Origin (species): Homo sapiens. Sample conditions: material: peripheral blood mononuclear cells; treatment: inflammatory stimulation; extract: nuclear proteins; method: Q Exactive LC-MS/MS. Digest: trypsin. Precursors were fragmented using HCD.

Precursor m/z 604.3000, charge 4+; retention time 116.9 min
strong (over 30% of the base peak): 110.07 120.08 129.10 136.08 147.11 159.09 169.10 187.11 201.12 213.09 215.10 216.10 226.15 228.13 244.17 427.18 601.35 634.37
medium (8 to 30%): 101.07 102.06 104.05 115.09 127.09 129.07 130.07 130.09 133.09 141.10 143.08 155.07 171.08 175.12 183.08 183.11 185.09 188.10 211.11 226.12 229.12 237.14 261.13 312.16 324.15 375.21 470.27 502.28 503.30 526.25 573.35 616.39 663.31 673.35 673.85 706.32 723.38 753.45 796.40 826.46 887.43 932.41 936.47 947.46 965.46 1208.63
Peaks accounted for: 104.05: imm. M, 110.07: imm. H, 129.10: y1-H2O, 130.09: y1-NH3, 147.11: y1, 159.09: imm. W, 187.11: a2, 215.10: b2, 226.15: y2-H2O, 244.17: y2, 312.16: int(PDV), 375.21: y3, 427.18: int(PDVD), 470.27: y7^2, 503.30: y4, 526.25: b5-H2O, 616.39: y5, 663.31: int(PDVDVH), 673.35: y11^2, 673.85: y11^2+i, 753.45: y6, 1208.63: y10
Candidate: VDIN[Deamidated]TPDVDVHGPDWHLKMPK [98%]
Molecular formula: C108H164N28O33S | Protein: Neuroblast differentiation-associated protein AHNAK (AHNAK, Q09666) | Protein positions: 4762-4782 | Protein's organism: Homo sapiens